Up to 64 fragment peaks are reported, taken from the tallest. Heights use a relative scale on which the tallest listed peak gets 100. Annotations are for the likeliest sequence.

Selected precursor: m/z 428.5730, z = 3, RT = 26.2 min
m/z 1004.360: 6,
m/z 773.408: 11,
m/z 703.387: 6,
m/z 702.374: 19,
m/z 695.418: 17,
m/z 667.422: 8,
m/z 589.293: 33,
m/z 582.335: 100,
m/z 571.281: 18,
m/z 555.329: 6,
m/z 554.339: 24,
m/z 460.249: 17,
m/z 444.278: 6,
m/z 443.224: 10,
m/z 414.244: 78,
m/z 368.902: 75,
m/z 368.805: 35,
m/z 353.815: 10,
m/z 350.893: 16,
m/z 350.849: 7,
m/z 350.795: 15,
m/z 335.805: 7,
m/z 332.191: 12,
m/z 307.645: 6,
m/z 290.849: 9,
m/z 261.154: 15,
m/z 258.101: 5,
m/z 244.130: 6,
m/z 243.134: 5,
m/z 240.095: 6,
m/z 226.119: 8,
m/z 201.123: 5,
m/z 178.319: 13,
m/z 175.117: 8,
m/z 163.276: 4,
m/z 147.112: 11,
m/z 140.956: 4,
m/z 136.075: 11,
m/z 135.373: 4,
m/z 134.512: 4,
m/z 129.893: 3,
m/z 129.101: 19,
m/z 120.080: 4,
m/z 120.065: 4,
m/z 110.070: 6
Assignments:
147.11	y1 +K
261.15	y2 +N
332.19	y3 +A
460.25	y4 +Q
589.29	y5 +E
702.37	y6 +L
773.41	y7 +A
414.24	b4
582.34	b6 +PA
695.42	b7 +L
129.10	y1-H2O
244.13	y2-NH3
443.22	y4-NH3
571.28	y5-H2O
554.34	a6
667.42	a7
201.12	LS internal
226.12	GPA internal
243.13	LE internal
Possible identities:
1. RLSGPALEQANK (confident)
Modifications: none
Elemental formula: C54H94N18O18
Precursor mass error: -1.7 ppm
Explained intensity: 60%
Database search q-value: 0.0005
Measured neutral mass: 1282.697 Da

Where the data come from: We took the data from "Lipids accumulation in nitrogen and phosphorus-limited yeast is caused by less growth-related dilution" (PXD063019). The study covers Yarrowia lipolytica and Rhodotorula toruloides. Experimental condition: strain: IFO0880; material: cells; method: label-free data-dependent acquisition, Orbitrap Fusion Lumos. Digested with trypsin. The experiment used HCD for fragmentation.